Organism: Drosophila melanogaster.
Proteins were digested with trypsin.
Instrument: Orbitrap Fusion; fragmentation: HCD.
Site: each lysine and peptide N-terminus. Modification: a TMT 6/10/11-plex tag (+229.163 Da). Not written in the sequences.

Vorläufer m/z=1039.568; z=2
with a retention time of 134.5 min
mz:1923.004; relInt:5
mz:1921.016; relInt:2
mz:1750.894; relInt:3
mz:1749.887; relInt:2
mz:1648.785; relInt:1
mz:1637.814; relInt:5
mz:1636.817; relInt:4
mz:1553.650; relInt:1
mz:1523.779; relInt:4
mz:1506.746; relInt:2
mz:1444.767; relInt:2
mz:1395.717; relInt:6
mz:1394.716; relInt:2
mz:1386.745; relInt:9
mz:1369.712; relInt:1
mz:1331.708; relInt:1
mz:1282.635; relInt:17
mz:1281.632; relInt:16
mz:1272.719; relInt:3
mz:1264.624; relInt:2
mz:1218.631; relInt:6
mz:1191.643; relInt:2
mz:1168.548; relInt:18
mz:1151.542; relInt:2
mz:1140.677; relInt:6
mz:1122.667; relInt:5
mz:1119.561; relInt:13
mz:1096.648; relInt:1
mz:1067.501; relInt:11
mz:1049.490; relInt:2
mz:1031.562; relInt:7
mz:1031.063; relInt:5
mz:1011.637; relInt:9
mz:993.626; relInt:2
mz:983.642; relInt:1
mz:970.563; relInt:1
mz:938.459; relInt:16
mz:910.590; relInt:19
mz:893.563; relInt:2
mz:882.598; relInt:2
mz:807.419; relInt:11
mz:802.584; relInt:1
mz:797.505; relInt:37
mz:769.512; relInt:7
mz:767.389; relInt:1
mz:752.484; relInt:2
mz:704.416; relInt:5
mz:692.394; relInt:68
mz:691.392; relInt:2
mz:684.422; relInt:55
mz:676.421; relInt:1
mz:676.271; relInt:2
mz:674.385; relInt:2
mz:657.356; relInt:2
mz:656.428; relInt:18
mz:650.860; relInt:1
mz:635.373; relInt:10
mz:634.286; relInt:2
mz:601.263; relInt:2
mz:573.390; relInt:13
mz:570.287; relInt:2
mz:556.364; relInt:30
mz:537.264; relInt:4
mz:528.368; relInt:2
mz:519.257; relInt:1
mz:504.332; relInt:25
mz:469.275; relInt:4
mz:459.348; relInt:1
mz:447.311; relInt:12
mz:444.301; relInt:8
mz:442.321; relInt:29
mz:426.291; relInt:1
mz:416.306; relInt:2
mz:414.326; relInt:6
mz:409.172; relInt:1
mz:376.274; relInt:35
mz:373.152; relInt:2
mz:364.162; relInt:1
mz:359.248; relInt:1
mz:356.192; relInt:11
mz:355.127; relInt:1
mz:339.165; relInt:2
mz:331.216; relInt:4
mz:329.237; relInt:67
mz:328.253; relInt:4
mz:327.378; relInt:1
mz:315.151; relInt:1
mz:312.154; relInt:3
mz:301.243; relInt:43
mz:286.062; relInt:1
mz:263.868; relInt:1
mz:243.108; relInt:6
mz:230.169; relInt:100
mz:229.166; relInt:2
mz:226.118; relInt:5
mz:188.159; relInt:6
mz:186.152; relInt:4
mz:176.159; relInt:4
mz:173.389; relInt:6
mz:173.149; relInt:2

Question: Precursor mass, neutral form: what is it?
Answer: Subtract 1.00728 from the m/z and multiply the result by 2: 2077.121 Da.

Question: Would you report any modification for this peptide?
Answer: Nope.

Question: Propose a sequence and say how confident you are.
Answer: VINQILTEMDGMGAK
Certainty: 0.99
Lower-ranked matches: none close

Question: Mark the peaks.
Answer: 230.17: cleaved tag, 243.11: int. NQ, 301.24: a1, 329.24: b1, 356.19: int. INQ, 359.25: y1-NH3, 376.27: y1, 414.33: a2, 442.32: b2, 447.31: y2, 469.28: int. INQI, 504.33: y3, 528.37: a3, 556.36: b3, 635.37: y4, 656.43: a4, 684.42: b4, 692.39: y5, 769.51: a5, 797.51: b5, 807.42: y6, 882.60: a6, 893.56: b6-NH3, 910.59: b6, 938.46: y7, 983.64: a7, 993.63: b7-H2O, 1011.64: b7, 1031.06: precursor-NH3++, 1031.56: precursor-NH3++ isotope, 1049.49: y8-H2O, 1067.50: y8, 1122.67: b8-H2O, 1140.68: b8, 1168.55: y9, 1281.63: y10, 1282.64: y10 isotope, 1369.71: b10-NH3, 1386.75: b10, 1394.72: y11, 1636.82: y13, 1637.81: y13 isotope, 1749.89: y14

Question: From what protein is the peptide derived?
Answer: Transitional endoplasmic reticulum ATPase TER94 (TER94, Q7KN62), residues 597 to 611; it is shared, with other genes numbering 1.